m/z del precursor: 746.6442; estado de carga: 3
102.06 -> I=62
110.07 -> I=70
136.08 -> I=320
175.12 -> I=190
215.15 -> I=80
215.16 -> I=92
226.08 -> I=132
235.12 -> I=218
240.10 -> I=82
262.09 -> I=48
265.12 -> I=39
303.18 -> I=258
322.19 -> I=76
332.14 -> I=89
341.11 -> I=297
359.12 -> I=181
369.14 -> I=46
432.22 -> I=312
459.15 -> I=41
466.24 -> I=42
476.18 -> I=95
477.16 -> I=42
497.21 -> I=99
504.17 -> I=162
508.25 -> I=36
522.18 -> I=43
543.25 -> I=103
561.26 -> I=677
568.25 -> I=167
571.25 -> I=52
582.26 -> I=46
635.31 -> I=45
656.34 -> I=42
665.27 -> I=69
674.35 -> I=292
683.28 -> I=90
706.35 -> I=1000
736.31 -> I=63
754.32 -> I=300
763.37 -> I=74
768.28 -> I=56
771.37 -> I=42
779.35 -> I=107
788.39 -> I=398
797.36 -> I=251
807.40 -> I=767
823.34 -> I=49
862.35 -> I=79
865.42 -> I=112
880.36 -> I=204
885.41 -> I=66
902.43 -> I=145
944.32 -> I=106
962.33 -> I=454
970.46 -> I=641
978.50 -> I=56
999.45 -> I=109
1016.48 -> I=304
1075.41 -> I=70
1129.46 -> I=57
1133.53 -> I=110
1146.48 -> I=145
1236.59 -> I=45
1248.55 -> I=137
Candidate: HPDFADAC[+47.9847]GLM[+15.9949]NNNIEEQR
Confidence: good
Other candidates: none found
Modified residues: trioxidation on C8 and oxidation on M11
Monoisotopic mass: 2236.9113 Da
Intensity explained: 48%
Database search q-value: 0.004
Protein: Dynamin-1-like protein (DNM1L, O00429)
Position in protein: 498-516
Taxon: Homo sapiens
Residues the ladder does not order: H1-P2, D3-F4, C8-G9
Fragment ions: {"y1": 175.12, "y2": 303.18, "y3": 432.22, "y4": 561.26, "y5": 674.35, "y6": 788.39, "y7": 902.43, "y8": 1016.48, "y9++": 582.26, "b2": 235.12, "b4": 497.21, "b5": 568.25, "b6": 683.28, "b7": 754.32, "b9": 962.33, "b10": 1075.41, "y4-H2O": 543.25, "y5-H2O": 656.34, "y6-NH3": 771.37, "y7-NH3": 885.41, "y8-NH3": 999.45, "y9-NH3": 1146.48, "y15-H2O++": 862.35, "b3-H2O": 332.14, "b6-H2O": 665.27, "b7-H2O": 736.31, "b9-H2O": 944.32, "int M[+15.9949]N": 262.09, "immonium E": 102.06, "immonium H": 110.07}

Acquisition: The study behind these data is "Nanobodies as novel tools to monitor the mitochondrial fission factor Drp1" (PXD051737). Sample source (organism): Homo sapiens. The sample: strain: HEK293; material: cell lysate pull-down (bound fraction); extract: nanotrap immunoprecipitation. The sample was digested using trypsin. The peptides were measured on Q Exactive HF. The software merged each recognised isotope cluster into one peak at charge 1.